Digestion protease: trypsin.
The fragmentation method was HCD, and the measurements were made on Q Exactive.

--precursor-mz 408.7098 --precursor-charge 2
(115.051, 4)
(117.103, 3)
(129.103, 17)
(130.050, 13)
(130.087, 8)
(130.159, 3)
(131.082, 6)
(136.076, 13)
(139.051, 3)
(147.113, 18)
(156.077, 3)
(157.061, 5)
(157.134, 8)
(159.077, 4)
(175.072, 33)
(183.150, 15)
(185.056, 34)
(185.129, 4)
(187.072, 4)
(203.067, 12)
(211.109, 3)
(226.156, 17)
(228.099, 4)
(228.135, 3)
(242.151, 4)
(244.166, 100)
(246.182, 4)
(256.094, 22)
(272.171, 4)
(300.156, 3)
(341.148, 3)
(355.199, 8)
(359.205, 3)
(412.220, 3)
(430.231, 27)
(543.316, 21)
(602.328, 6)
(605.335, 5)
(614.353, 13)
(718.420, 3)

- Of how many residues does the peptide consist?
  8 residues.

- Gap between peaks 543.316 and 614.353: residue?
  Observed difference: 71.037. Matching residue: alanine (A). Residue mass: 71.037.

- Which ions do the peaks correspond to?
  147.113 [y1] | 244.166 [y2] | 430.231 [y4] | 543.316 [y5] | 614.353 [y6] | 203.067 [b2] | 129.103 [y1-H2O] | 130.087 [y1-NH3] | 226.156 [y2-H2O] | 355.199 [y3-H2O] | 412.220 [y4-H2O] | 185.056 [b2-H2O] | 256.094 [b3-H2O] | 175.072 [a2] | 131.082 [SA-CO internal] | 157.134 [AL-CO internal] | 159.077 [SA internal] | 185.129 [AL internal] | 187.072 [GE internal] | 242.151 [ALG internal] | 300.156 [LGE internal]

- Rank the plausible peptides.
  DSALGEPK
Chance of being right: 99%